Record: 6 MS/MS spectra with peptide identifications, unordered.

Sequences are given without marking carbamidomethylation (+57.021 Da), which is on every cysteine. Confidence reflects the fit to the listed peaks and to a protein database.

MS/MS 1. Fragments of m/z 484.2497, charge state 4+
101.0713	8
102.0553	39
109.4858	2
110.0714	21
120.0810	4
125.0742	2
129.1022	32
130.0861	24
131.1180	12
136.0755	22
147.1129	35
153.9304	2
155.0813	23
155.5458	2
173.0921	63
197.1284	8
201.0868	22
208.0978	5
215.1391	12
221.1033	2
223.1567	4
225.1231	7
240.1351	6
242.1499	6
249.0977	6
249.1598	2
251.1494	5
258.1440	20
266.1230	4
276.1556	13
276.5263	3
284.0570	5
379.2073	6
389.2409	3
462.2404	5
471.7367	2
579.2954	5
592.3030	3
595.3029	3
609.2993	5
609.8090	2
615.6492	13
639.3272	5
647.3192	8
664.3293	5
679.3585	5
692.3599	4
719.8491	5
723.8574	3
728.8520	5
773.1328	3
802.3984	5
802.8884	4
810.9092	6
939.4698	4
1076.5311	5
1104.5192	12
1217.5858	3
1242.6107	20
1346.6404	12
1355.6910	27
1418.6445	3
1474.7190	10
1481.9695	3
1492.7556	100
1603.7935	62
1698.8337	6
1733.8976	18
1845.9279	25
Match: AELQHLNDRFASYIEK - firm, 99%
Modified residues: none; Monoisotopic mass: 1932.9694 Da; From protein: Desmin (desma, F1R8W3); Organism: Danio rerio; Neutral mass: 1932.970 Da; Stretches of unproven order: A1-E2, N7-Y13
Assignments:
m/z 1492.7556: y12
m/z 173.0921: a2
m/z 1603.7935: y13-17
m/z 102.0553: E immonium
m/z 147.1129: y1
m/z 129.1022: y1-18
m/z 1355.6910: y11
m/z 1845.9279: y15-17
m/z 130.0861: y1-17
m/z 136.0755: Y immonium
m/z 201.0868: b2
m/z 110.0714: H immonium
m/z 258.1440: y2-18
m/z 1242.6107: y10
m/z 1733.8976: y14
m/z 276.1556: y2
m/z 101.0713: Q immonium
m/z 242.1499: int LQ
m/z 379.2073: int LQH
m/z 810.9092: y13(2+)
m/z 802.3984: y13-17(2+)
m/z 251.1494: int HL
m/z 266.1230: int QH
m/z 120.0810: F immonium
m/z 223.1567: int HL-28
m/z 389.2409: y3

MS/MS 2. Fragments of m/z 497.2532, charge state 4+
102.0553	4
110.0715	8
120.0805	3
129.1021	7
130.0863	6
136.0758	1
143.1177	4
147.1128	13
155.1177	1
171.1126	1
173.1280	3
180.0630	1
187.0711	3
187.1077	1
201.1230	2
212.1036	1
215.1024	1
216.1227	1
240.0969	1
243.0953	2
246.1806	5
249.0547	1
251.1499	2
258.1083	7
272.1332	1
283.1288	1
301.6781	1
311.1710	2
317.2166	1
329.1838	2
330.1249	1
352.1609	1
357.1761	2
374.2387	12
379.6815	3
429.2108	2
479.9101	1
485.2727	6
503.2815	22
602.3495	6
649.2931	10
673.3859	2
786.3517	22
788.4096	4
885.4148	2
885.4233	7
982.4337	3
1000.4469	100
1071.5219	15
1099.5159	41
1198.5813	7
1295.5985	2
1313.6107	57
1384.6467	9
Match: RDYVDHVDVVDAVEGAVK - firm, 99%
Modified residues: none; Monoisotopic mass: 1984.9854 Da; From protein: Arrestin 3a, retinal (X-arrestin) isoform X1 (arr3a, A0AC58GJK7); Organism: Danio rerio; Neutral mass: 1984.984 Da; Stretches of unproven order: R1-D2, Y3-D5
Assignments:
m/z 1000.4469: b8
m/z 1313.6107: b11
m/z 1099.5159: b9
m/z 786.3517: b6
m/z 503.2815: y5
m/z 1071.5219: a9
m/z 147.1128: y1
m/z 374.2387: y4
m/z 649.2931: b5
m/z 1384.6467: b12
m/z 110.0715: H immonium
m/z 258.1083: int EGA
m/z 129.1021: y1-18
m/z 1198.5813: b10
m/z 885.4233: b7
m/z 602.3495: y6
m/z 485.2727: y5-18
m/z 130.0863: y1-17
m/z 246.1806: y2
m/z 788.4096: y8
m/z 102.0553: E immonium
m/z 143.1177: int AV-28
m/z 982.4337: b8-18
m/z 187.0711: int DA
m/z 673.3859: y7
m/z 357.1761: int AVEG
m/z 1295.5985: b11-18
m/z 240.0969: int EGA-18
m/z 317.2166: y3
m/z 352.1609: int VDH
m/z 171.1126: int AV
m/z 301.6781: y6(2+)
m/z 187.1077: int VD-28
m/z 136.0758: Y immonium
m/z 272.1332: b2
m/z 215.1024: int VD

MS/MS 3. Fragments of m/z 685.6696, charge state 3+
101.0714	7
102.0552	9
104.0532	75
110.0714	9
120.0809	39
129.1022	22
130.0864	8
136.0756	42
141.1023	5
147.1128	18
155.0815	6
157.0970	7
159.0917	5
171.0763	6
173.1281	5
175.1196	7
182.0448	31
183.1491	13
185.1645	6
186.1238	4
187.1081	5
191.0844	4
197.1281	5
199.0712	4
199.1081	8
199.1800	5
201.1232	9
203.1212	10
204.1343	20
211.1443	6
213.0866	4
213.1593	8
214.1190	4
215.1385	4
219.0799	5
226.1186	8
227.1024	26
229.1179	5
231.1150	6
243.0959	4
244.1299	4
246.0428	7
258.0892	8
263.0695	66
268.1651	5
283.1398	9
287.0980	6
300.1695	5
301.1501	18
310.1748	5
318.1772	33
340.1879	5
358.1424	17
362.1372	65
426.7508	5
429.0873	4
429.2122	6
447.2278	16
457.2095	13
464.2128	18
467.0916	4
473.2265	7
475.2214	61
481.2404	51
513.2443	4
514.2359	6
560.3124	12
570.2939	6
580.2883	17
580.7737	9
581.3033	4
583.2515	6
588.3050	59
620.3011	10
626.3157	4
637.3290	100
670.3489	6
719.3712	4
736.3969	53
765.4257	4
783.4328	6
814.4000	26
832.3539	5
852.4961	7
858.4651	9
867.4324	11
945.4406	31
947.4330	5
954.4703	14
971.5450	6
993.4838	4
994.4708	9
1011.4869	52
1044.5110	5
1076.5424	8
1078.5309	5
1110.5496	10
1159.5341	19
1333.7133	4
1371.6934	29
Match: DM[Oxidation]VILPEMVGSMVGVYNGK - firm, 99%
Modified residues: oxidation on M2; Monoisotopic mass: 2053.9887 Da; From protein: 40S ribosomal protein S15 (rps15, Q6Q421); Organism: Danio rerio; Neutral mass: 2053.987 Da; Stretches of unproven order: D1-M2, P6-E7, G14-V15
Assignments:
m/z 637.3290: y6
m/z 104.0532: M immonium
m/z 263.0695: b2
m/z 362.1372: b3
m/z 475.2214: b4
m/z 588.3050: b5
m/z 736.3969: y7
m/z 1011.4869: y10
m/z 481.2404: y4
m/z 136.0756: Y immonium
m/z 318.1772: y3
m/z 945.4406: b8
m/z 814.4000: b7
m/z 227.1024: int PE
m/z 129.1022: y1-18
m/z 204.1343: y2
m/z 464.2128: y4-17
m/z 147.1128: y1
m/z 301.1501: y3-17
m/z 358.1424: int PEM
m/z 447.2278: a4
m/z 954.4703: y9
m/z 183.1491: int LP-28
m/z 457.2095: b4-18
m/z 560.3124: a5
m/z 867.4324: y8
m/z 620.3011: y6-17
m/z 203.1212: int MV-28
m/z 1110.5496: y11
m/z 994.4708: y10-17
m/z 102.0552: E immonium
m/z 199.1081: int PE-28
m/z 130.0864: y1-17
m/z 226.1186: int VGS-18
m/z 213.1593: int VI
m/z 157.0970: int VG
m/z 185.1645: int VI-28
m/z 211.1443: int LP
m/z 231.1150: int MV
m/z 514.2359: int PEMVG
m/z 570.2939: b5-18
m/z 187.1081: y2-17
m/z 1044.5110: b9
m/z 340.1879: int LPE
m/z 219.0799: int SM
m/z 191.0844: int SM-28
m/z 186.1238: y2-18
m/z 244.1299: int VGS
m/z 719.3712: y7-17
m/z 993.4838: y10-18
m/z 199.0712: b2-64

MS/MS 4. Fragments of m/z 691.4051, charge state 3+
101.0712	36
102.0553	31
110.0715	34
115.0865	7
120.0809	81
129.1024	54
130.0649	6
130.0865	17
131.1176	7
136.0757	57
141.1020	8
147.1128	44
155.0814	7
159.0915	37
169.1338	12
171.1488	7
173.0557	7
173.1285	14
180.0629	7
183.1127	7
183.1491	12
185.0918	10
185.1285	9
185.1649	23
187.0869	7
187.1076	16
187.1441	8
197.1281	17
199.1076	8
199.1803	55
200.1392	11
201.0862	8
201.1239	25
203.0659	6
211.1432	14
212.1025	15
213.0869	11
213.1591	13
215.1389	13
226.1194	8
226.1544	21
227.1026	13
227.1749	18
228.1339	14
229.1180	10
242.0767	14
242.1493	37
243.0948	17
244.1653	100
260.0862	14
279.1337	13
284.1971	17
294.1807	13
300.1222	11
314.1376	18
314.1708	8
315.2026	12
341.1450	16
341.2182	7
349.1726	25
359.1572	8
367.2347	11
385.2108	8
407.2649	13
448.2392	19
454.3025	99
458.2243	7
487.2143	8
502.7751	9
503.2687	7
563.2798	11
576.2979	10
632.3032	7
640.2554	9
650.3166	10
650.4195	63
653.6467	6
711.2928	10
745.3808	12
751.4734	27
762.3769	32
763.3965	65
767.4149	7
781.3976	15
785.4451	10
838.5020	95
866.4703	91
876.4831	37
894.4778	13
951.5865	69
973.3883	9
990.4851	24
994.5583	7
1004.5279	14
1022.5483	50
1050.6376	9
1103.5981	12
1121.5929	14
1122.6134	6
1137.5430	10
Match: EPKPESILQVISTPVPLPK - firm, 99%
Modified residues: none; Monoisotopic mass: 2071.1929 Da; From protein: Titin isoform X1 (ttn.2, A0AC58GHF7); Organism: Danio rerio; Neutral mass: 2071.193 Da; Stretches of unproven order: E1-P2, K3-Q9, P14-V15, P16-L17
Assignments:
m/z 244.1653: y2
m/z 454.3025: y4
m/z 838.5020: y8
m/z 951.5865: y9
m/z 763.3965: b7-18
m/z 650.4195: y6
m/z 129.1024: y1-18
m/z 1022.5483: b9
m/z 147.1128: y1
m/z 876.4831: b8-18
m/z 101.0712: Q immonium
m/z 102.0553: a1
m/z 751.4734: y7
m/z 226.1544: y2-18
m/z 130.0865: y1-17
m/z 1004.5279: b9-18
m/z 294.1807: int PVP
m/z 407.2649: int PVPL
m/z 227.1026: b2
m/z 1103.5981: b10-18
m/z 367.2347: y7-18(2+)
m/z 563.2798: b5-18
m/z 650.3166: b6-18
m/z 502.7751: b9-18(2+)
m/z 199.1076: a2
m/z 385.2108: int STPV
m/z 341.2182: int LQV
m/z 503.2687: b9-17(2+)
m/z 994.5583: a9

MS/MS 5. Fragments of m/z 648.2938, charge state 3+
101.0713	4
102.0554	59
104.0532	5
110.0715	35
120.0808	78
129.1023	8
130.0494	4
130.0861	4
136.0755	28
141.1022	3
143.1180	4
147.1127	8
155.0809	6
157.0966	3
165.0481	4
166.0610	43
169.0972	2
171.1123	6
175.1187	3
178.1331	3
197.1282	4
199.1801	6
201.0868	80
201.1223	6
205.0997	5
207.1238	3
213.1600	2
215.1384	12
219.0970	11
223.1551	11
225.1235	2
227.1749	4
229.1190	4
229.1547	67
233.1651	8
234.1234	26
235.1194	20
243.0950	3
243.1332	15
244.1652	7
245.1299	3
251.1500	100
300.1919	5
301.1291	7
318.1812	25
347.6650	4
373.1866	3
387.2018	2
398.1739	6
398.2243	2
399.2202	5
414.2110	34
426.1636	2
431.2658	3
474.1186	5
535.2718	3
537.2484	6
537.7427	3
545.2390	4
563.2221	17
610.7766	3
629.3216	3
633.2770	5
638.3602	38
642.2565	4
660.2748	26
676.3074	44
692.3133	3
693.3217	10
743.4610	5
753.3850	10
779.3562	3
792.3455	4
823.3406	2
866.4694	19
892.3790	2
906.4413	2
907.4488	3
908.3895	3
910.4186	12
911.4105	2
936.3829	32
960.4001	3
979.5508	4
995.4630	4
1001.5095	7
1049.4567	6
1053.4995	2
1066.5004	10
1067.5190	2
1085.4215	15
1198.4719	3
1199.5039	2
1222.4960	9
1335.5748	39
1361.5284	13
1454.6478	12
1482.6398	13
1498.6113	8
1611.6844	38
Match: IHYFDPHYFDFELEA - firm, 99%
Modified residues: none; Monoisotopic mass: 1941.8574 Da; From protein: Eukaryotic translation initiation factor 3 subunit I (eif3i, Q7ZV55); Organism: Danio rerio; Neutral mass: 1941.860 Da; Stretches of unproven order: I1-H2, F4-D5, P6-H7, E14-A15
Assignments:
m/z 251.1500: b2
m/z 201.0868: y2-18
m/z 120.0808: F immonium
m/z 102.0554: E immonium
m/z 676.3074: b5
m/z 1335.5748: b10
m/z 1611.6844: b12
m/z 110.0715: H immonium
m/z 414.2110: b3
m/z 136.0755: Y immonium
m/z 660.2748: int PHYFD
m/z 235.1194: int PH
m/z 563.2221: int HYFD
m/z 243.1332: int EL
m/z 1482.6398: b11
m/z 1454.6478: a11
m/z 910.4186: b7
m/z 215.1384: int EL-28
m/z 223.1551: a2
m/z 219.0970: y2
m/z 301.1291: int HY
m/z 537.2484: b8(2+)
m/z 207.1238: int PH-28
m/z 610.7766: b9(2+)
m/z 225.1235: int EL-18
m/z 426.1636: int YFD

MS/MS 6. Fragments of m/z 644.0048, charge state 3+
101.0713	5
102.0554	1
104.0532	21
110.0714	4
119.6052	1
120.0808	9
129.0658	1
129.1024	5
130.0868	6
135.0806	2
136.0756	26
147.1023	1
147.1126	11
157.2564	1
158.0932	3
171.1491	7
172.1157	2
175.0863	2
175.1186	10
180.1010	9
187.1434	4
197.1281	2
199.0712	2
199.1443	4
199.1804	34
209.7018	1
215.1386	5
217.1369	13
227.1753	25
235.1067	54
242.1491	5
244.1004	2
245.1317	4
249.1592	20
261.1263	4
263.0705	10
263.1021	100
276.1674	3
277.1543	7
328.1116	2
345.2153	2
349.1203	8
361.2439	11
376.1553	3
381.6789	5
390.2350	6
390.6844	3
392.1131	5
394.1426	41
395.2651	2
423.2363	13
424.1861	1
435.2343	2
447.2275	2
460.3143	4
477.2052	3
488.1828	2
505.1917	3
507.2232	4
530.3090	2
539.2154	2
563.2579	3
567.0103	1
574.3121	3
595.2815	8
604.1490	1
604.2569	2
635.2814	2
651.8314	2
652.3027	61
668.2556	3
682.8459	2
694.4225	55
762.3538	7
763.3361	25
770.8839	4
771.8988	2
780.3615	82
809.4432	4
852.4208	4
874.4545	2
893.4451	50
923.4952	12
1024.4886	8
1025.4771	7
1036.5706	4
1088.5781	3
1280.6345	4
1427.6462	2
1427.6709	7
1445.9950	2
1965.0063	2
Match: ILYLM[Oxidation]DEINDPHVTIK - firm, 99%
Modified residues: oxidation on M5; Monoisotopic mass: 1928.9918 Da; From protein: Cytochrome c oxidase subunit 2 (mt-co2, Q9MIY7); Organism: Danio rerio; Neutral mass: 1928.993 Da; Stretches of unproven order: D6-E7, P11-H12, T14-I15
Assignments:
m/z 694.4225: y6
m/z 199.1804: a2
m/z 136.0756: Y immonium
m/z 227.1753: b2
m/z 104.0532: M immonium
m/z 923.4952: y8
m/z 361.2439: y3
m/z 147.1126: y1
m/z 1427.6709: y12
m/z 390.2350: b3
m/z 130.0868: y1-17
m/z 392.1131: int M[Oxidation]DE
m/z 129.1024: y1-18
m/z 770.8839: y13(2+)
m/z 1280.6345: y11
m/z 1036.5706: y9
m/z 460.3143: y4
m/z 852.4208: y14(2+)
m/z 809.4432: y7
m/z 110.0714: H immonium
m/z 505.1917: int LM[Oxidation]DE
m/z 376.1553: int LM[Oxidation]D
m/z 574.3121: y10-18(2+)
m/z 539.2154: int YLM[Oxidation]D
m/z 435.2343: int PHVT
m/z 424.1861: int YLM[Oxidation]
m/z 102.0554: E immonium

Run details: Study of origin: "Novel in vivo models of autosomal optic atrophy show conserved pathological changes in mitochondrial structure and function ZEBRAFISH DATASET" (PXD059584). Sample origin: Danio rerio. 25 larval heads lysed in LYSE buffer with beads and sonication; iST kit (PreOmics) digestion; C18 nano-LC (Ultimate 3000 RSLCnano) on Q Exactive, HCD; MaxQuant label-free quantification. Protein digestion was performed with trypsin. Acquired on Q Exactive. Fragments with a clear isotope pattern were recalculated as singly charged ions.